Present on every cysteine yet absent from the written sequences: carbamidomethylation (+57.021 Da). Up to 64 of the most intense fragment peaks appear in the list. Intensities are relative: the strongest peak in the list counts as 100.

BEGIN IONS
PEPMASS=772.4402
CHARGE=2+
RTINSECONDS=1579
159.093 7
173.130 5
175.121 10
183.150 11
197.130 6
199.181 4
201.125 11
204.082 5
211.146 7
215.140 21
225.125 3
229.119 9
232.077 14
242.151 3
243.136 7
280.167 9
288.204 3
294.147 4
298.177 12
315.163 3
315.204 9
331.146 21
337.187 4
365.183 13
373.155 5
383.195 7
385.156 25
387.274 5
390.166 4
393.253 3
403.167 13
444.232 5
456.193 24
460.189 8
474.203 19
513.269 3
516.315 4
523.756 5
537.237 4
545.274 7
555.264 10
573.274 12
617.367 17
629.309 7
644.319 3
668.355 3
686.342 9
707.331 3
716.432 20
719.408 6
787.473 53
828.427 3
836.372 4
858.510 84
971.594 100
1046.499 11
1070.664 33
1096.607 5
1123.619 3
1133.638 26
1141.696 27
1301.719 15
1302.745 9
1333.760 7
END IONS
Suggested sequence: EICAVLAAVTEVIR (0.90)
Formula: C67H118N18O21S; Precursor mass error: +14.2 ppm; From protein: RRP12-like protein (RRP12, Q5JTH9); Residues: 123-136; Order taken from the database: E1-I2
Assigned peaks:
- internal VT-28, 173.130
- y1, 175.121
- internal VT, 201.125
- internal CA-28, 204.082
- a2, 215.140
- b2-18, 225.125
- internal EV, 229.119
- internal CA, 232.077
- internal AAV, 242.151
- b2, 243.136
- y2, 288.204
- internal CAV, 331.146
- b3-18, 385.156
- y3, 387.274
- b3, 403.167
- internal ICAV, 444.232
- b4-18, 456.193
- b4, 474.203
- y4, 516.315
- b5-18, 555.264
- b5, 573.274
- y5, 617.367
- b6-18, 668.355
- y6, 716.432
- y7, 787.473
- b8, 828.427
- y8, 858.510
- y9, 971.594
- y10, 1070.664
- y11, 1141.696
- y12, 1301.719

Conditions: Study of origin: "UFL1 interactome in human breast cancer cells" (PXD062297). Sample species: Homo sapiens. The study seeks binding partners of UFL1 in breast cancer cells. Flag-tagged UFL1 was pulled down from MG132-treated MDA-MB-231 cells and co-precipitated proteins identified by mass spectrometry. The sample was digested using trypsin. Which instrument and fragmentation? Q Exactive and HCD.